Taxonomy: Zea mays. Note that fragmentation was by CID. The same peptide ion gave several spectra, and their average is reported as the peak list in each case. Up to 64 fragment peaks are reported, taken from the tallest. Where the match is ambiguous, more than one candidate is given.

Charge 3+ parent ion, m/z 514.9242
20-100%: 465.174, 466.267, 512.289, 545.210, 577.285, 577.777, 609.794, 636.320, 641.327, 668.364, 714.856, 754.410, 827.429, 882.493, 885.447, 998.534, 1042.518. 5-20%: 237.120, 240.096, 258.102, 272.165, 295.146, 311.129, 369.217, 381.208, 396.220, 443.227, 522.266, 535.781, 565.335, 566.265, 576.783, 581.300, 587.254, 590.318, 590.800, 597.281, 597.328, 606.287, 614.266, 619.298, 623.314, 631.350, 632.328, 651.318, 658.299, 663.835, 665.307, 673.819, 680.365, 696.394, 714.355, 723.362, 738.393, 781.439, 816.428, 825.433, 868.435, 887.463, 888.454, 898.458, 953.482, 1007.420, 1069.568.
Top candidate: SEEQAIMIESLHR
Estimated confidence: 0.99
Not ruled out: nothing close
Modified residues: none
Elemental formula: C64H107N19O23S
Intensity explained: 37%
Bonds covered: 7 of 12
Labelled peaks: y2-NH3 at 295.146; y7^2 at 443.227; y4 at 512.289; b5 at 545.210; y10-NH3^2 at 590.800; y5-H2O at 623.314; y5 at 641.327; b6 at 658.299; y11^2 at 663.835; y6 at 754.410; y7 at 885.447; y8 at 998.534; y9 at 1069.568